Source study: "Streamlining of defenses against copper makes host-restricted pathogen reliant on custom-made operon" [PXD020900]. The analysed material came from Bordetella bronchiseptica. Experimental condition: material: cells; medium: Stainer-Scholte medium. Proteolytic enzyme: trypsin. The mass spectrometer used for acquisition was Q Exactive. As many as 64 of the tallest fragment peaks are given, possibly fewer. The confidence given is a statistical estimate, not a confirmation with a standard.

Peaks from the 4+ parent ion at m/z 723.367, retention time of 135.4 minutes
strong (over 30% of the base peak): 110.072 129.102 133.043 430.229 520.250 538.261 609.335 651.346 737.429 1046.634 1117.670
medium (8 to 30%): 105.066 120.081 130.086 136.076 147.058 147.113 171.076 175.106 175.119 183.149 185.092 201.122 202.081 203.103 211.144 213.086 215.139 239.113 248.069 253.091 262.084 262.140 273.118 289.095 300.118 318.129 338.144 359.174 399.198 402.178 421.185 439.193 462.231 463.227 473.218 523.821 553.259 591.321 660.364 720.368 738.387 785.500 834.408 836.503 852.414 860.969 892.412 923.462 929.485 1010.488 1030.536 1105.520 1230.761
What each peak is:
* 110.072 = imm H
* 129.102 = y1-H2O
* 130.086 = y1-NH3
* 133.043 = imm C(cam)
* 147.113 = y1
* 175.106 = internal TT-CO
* 183.149 = internal PL-CO
* 185.092 = internal TT-H2O
* 201.122 = internal TV
* 202.081 = internal SN
* 203.103 = internal TT
* 211.144 = internal PL
* 239.113 = internal HT
* 248.069 = internal SC(cam)
* 253.091 = internal HD
* 262.084 = internal C(cam)T
* 262.140 = y2
* 273.118 = internal SNA
* 289.095 = internal NC(pam)
* 338.144 = b3
* 359.174 = internal C(pam)LA
* 399.198 = y3
* 402.178 = internal NC(pam)L
* 421.185 = b4-H2O
* 439.193 = b4
* 462.231 = b9++
* 463.227 = internal PLHD
* 473.218 = internal NC(pam)LA
* 520.250 = b5-H2O
* 523.821 = y9++
* 538.261 = b5
* 591.321 = y5-H2O
* 609.335 = y5
* 651.346 = b6
* 720.368 = b7-H2O
* 737.429 = y6
* 834.408 = b8-H2O
* 836.503 = y7
* 852.414 = b8
* 860.969 = y15++
* 923.462 = b9
* 1010.488 = b10
* 1046.634 = y9
* 1117.670 = y10
* 1230.761 = y11
Rank 1: AEHTVISNASC(cam)TTNC(pam)LAPLVKPLHDK
Conf.: likely, 70%
Observed mass: 2889.439 Da